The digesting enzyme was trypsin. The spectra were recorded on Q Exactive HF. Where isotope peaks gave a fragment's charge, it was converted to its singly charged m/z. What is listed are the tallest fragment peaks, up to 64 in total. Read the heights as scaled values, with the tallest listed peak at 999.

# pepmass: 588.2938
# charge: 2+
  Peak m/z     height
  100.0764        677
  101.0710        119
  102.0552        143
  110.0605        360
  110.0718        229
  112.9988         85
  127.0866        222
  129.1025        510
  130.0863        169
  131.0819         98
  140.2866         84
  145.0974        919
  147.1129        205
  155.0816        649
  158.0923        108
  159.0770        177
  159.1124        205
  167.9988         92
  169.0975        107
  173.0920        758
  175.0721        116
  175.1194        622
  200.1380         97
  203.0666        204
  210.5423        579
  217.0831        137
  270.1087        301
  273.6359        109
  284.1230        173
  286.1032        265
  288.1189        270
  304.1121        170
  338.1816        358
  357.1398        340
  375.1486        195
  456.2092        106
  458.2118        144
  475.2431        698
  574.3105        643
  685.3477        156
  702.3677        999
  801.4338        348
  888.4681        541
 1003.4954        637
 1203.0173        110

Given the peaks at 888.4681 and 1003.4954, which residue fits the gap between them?
The two peaks differ by 115.0273; this matches aspartate (D), residue mass 115.0269.

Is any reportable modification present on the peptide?
No.

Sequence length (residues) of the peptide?
10 residues.

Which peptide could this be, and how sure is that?
ATDSVQVHYR [0.99]

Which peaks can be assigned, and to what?
101.07 -> Imm-Q, 110.07 -> Imm-H, 145.10 -> a2, 155.08 -> b2-H2O, 158.09 -> y1-NH3, 173.09 -> b2, 175.07 -> int. DS-CO, 175.12 -> y1, 203.07 -> int. DS, 217.08 -> int. TD, 270.11 -> b3-H2O, 286.10 -> int. TDS-H2O, 288.12 -> b3, 304.11 -> int. TDS, 338.18 -> y2, 357.14 -> b4-H2O, 375.15 -> b4, 456.21 -> b5-H2O, 458.21 -> y3-NH3, 475.24 -> y3, 574.31 -> y4, 685.35 -> y5-NH3, 702.37 -> y5, 801.43 -> y6, 888.47 -> y7, 1003.50 -> y8